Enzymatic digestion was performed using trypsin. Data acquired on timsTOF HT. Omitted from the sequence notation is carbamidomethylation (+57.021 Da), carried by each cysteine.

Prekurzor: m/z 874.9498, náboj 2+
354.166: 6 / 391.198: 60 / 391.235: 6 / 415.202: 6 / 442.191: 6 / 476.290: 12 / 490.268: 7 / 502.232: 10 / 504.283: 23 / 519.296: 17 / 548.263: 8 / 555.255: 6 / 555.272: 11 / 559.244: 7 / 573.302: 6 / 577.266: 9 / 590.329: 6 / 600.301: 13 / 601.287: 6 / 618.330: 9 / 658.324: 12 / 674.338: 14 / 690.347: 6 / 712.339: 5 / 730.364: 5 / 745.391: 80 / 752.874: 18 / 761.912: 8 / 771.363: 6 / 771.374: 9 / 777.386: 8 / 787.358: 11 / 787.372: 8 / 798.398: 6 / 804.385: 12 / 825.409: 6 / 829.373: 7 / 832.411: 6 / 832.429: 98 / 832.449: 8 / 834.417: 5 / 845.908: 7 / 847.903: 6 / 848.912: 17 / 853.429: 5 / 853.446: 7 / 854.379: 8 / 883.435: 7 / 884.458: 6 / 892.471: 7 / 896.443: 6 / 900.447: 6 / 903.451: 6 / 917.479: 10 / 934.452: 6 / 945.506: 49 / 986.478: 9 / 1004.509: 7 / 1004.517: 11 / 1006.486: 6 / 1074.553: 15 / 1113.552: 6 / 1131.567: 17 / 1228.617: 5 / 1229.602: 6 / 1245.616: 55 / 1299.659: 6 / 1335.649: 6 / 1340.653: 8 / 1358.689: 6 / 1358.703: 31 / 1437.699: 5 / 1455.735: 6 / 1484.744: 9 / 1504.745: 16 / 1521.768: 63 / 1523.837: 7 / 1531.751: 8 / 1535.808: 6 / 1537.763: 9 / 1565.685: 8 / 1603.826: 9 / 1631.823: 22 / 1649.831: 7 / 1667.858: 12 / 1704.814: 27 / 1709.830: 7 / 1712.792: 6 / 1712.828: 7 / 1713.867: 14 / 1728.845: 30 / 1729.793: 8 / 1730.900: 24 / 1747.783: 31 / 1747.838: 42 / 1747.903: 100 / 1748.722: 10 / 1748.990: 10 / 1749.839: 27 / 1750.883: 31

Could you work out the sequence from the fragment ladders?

The neutral mass calculated from the precursor m/z 874.9498 and charge 2+ is 1747.885 Da.

Beginning at water plus a proton (19.018), read the y ions from the C-terminus:
y? 391.235: +372.217 = a gap, not read here
y? 519.296: +128.061 = Q
y? 745.391: +226.095 = possibly E + P
y? 832.429: +87.038 = S
y? 945.506: +113.077 = L/I
y? 1074.553: +129.047 = E
y? 1131.567: +57.014 = G
y? 1245.616: +114.049 = N
y? 1358.703: +113.087 = L/I
y? 1521.768: +163.065 = Y
y? 1649.831: +128.063 = Q
From the final y ion to the whole peptide (MH+): 99.06 = V

b ladder as read from the N-terminus, with a proton (1.007) as the base:
b? 391.198: +390.191 = a gap, not read here
b? 504.283: +113.085 = L/I
b? 618.330: +114.047 = N
b? 804.385: +186.055 = possibly A + D, or E + G
b? 917.479: +113.094 = L/I
b? 1004.509: +87.030 = S

Result: VQYLNGELS(226.095 Da)Q(372.217 Da), incomplete where a mass is shown. Mass does not tell L from I, so L stands for either.

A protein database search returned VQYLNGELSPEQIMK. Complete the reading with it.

PE weighs 226.095, for the gap of 226.095.
IMK weighs 372.220, for the gap of 372.217.
Its calculated mass is 1747.881 Da, and the precursor gives 1747.885.

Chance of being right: 0.99
Explained peaks: 391.198 = b3; 391.235 = y3; 442.191 = int SPEQ; 476.290 = a4; 502.232 = int EQIM; 504.283 = b4; 519.296 = y4; 590.329 = a5; 601.287 = b5-NH3; 618.330 = b5; 658.324 = b6-NH3; 745.391 = y6; 752.874 = y13-NH3 2+; 787.358 = b7-NH3; 804.385 = b7; 825.409 = y14 2+; 832.429 = y7; 900.447 = b8-NH3; 917.479 = b8; 945.506 = y8; 986.478 = b9-H2O; 1004.509 = b9; 1074.553 = y9; 1113.552 = y10-H2O; 1131.567 = y10; 1245.616 = y11; 1340.653 = b12-H2O; 1358.703 = y12; 1504.745 = y13-NH3; 1521.768 = y13; 1631.823 = y14-H2O; 1649.831 = y14